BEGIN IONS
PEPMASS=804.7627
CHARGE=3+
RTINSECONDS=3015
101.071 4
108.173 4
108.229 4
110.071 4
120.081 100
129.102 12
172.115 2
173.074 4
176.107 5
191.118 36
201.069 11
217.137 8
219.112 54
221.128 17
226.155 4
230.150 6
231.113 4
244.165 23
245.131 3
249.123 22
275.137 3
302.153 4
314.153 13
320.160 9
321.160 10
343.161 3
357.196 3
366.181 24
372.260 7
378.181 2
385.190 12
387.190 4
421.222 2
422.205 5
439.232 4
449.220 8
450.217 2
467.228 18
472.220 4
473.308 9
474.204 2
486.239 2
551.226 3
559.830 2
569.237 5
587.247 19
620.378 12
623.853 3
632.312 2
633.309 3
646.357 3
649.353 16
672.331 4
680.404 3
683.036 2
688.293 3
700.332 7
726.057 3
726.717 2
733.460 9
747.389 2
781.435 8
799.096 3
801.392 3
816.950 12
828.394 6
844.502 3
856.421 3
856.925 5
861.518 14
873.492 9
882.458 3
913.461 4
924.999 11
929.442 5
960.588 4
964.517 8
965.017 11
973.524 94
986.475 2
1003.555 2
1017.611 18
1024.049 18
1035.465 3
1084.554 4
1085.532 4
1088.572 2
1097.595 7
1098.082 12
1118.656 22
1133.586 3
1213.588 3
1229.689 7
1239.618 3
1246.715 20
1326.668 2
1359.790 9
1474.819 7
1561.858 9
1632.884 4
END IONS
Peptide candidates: {"FAFTPCLASDIQTGVQLFTKPK": 0.99}
Modified residues: none
Theoretical neutral mass: 2411.2559 Da
Precursor mass error: +4.3 ppm
Cleavages seen: 20 of 21
Taxon: Akkermansia muciniphila
Precursor neutral mass: 2411.266 Da
Order taken from the database: F1-A2
Peak labels: 101.071 Q immonium; 120.081 F immonium; 129.102 y1-H2O+; 173.074 internal-PC-CO; 191.118 a2+; 201.069 internal-PC; 219.112 b2+; 221.128 internal-FT-CO; 226.155 y2-H2O+; 230.150 internal-TK; 231.113 internal-FT-H2O; 244.165 y2+; 249.123 internal-FT; 314.153 internal-PCL; 320.160 internal-AFT; 366.181 b3+; 372.260 y3+; 385.190 internal-PCLA; 439.232 a4+; 449.220 b4-H2O+; 467.228 b4+; 472.220 internal-PCLAS; 473.308 y4+; 559.830 y10++; 587.247 internal-PCLASD; 620.378 y5+; 680.404 y12++; 683.036 y19+++; 733.460 y6+; 781.435 y14++; 816.950 y15++; 861.518 y7+; 873.492 y16++; 924.999 y17++; 960.588 y8+; 964.517 y18-H2O++; 965.017 y18-NH3++; 973.524 y18++; 1017.611 y9+; 1024.049 y19++; 1035.465 b10-H2O+; 1088.572 y20-H2O++; 1118.656 y10+; 1133.586 b21++; 1229.689 y11-NH3+; 1246.715 y11+; 1359.790 y12+; 1474.819 y13+; 1561.858 y14+; 1632.884 y15+

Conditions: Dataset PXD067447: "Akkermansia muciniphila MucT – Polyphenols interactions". The sample derives from Akkermansia muciniphila ATCC BAA-835. The sample: strain: MucT (ATCC BAA-835); material: cells; medium: basal medium; treatment: vehicle control; time: 21 h. Proteins were digested with trypsin. Acquisition: HCD on Orbitrap Exploris 480.